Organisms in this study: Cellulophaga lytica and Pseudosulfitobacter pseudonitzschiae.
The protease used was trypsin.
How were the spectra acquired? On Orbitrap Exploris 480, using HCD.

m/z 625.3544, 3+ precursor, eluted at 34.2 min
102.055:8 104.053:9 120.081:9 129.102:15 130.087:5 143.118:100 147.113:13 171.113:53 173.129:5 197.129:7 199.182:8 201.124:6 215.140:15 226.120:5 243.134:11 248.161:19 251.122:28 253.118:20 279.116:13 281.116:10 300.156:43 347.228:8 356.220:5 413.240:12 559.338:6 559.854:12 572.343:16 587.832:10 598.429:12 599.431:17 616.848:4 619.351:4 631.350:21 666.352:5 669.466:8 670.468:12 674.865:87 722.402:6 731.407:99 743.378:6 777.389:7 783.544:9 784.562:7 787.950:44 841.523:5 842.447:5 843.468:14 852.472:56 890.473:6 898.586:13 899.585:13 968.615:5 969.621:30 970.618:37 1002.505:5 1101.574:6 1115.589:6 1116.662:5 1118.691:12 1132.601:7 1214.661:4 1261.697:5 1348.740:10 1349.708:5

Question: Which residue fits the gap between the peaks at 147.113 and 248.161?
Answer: With a residue mass of 101.048, threonine (T) matches the gap of 101.048.

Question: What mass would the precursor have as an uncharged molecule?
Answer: First m/z − 1.00728, then × 3: 1873.041 Da.

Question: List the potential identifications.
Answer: GIEILSSGFERIPQVTK [99%]

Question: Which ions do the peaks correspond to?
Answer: 143.118 [a(2)]; 731.407 [y(13)²⁺]; 674.865 [y(12)²⁺]; 852.472 [y(15)²⁺]; 171.113 [b(2)]; 787.950 [y(14)²⁺]; 300.156 [b(3)]; 631.350 [y(11)²⁺]; 248.161 [y(2)]; 572.343 [y(5)]; 215.140 [internal-IE-CO]; 129.102 [y(1)-H2O]; 843.468 [y(15)-H2O²⁺]; 147.113 [y(1)]; 413.240 [b(4)]; 243.134 [internal-IE]; 587.832 [y(10)²⁺]; 120.081 [imm(F)]; 347.228 [y(3)]; 102.055 [imm(E)]; 201.124 [internal-LS]; 722.402 [y(13)-H2O²⁺]; 226.120 [internal-PQ]; 356.220 [internal-IEI]; 130.087 [y(1)-NH3]; 666.352 [y(12)-NH3²⁺]; 173.129 [internal-LS-CO]; 841.523 [y(7)]; 1261.697 [y(11)]; 619.351 [precursor-H2O³⁺]

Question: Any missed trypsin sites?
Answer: The count is 1, after R11.

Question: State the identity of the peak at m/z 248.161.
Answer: m/z 248.161 is assigned as y(2), that is, the last 2 residues (TK), charge 1+.

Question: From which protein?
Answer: Probable transcriptional regulatory protein Celly_2583 (Celly_2583, F0RIQ6, Cellulophaga lytica), residues 188 to 204.

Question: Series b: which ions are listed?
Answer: b2, b3 and b4.